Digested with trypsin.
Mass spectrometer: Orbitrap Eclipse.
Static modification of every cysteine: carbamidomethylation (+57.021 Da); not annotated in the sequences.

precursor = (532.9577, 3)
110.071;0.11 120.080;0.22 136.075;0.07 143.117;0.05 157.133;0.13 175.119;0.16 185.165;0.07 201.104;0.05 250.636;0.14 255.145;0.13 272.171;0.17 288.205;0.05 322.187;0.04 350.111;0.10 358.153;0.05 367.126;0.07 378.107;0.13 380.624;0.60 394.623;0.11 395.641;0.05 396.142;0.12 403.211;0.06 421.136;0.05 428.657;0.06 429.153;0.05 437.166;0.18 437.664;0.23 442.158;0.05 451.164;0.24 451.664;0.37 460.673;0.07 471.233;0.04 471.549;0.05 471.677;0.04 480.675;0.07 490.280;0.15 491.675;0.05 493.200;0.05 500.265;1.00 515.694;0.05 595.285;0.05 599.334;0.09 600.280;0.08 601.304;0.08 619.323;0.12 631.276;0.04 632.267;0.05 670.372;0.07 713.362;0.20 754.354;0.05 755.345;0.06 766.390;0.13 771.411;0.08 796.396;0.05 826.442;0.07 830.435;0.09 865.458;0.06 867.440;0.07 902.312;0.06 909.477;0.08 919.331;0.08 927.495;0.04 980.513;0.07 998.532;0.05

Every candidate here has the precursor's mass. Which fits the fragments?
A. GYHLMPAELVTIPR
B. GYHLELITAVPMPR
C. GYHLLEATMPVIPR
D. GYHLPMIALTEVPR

B - GYHLELITAVPMPR.

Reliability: 99%
Assigned peaks: immonium H at 110.071, immonium Y at 136.075, y1 at 175.119, y4²⁺ at 250.636, y2-NH3 at 255.145, y2 at 272.171, b3 at 358.153, y3 at 403.211, b4 at 471.233, y4 at 500.265, y5 at 599.334, b5 at 600.280, y6 at 670.372, b6 at 713.362, y7 at 771.411, b7 at 826.442, b8-H2O at 909.477, b8 at 927.495, b9-H2O at 980.513, b9 at 998.532